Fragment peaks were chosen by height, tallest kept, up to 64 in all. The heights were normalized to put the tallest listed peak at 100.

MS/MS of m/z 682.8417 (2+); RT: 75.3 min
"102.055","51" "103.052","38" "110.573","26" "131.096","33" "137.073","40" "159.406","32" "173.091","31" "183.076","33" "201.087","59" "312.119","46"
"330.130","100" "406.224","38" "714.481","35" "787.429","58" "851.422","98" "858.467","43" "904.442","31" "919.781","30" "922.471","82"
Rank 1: EAELAGQM(+15.99)IGTTK [probable]
Chemical formula: C56H97N15O22S | Calculated mass: 1363.6653 Da | Error: +2.6 ppm | Matched intensity: 74% | Cleavages seen: 5 of 12 | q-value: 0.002
Fragment matches:
"102.055","51" [a(1)] "103.052","38" [n/a] "110.573","26" [n/a] "131.096","33" [n/a] "137.073","40" [n/a] "159.406","32" [n/a] "173.091","31" [a(2)] "183.076","33" [b(2)-H2O] "201.087","59" [b(2)] "312.119","46" [b(3)-H2O]
"330.130","100" [b(3)] "406.224","38" [y(4)] "714.481","35" [n/a] "787.429","58" [y(8)-CH4SO] "851.422","98" [y(8)] "858.467","43" [y(9)-CH4SO] "904.442","31" [y(9)-H2O] "919.781","30" [n/a] "922.471","82" [y(9)]

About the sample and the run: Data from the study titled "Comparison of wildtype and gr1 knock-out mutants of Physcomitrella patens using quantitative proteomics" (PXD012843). The sample was sourced from Physcomitrium patens. Experimental condition: material: protonema; treatment: high light; time: 1 h; mixed genotypes: wild type background (plastid roGFP2 sensor line) and gr1 knockout. The proteins were cleaved with trypsin. How were the spectra acquired? On Q Exactive, using HCD.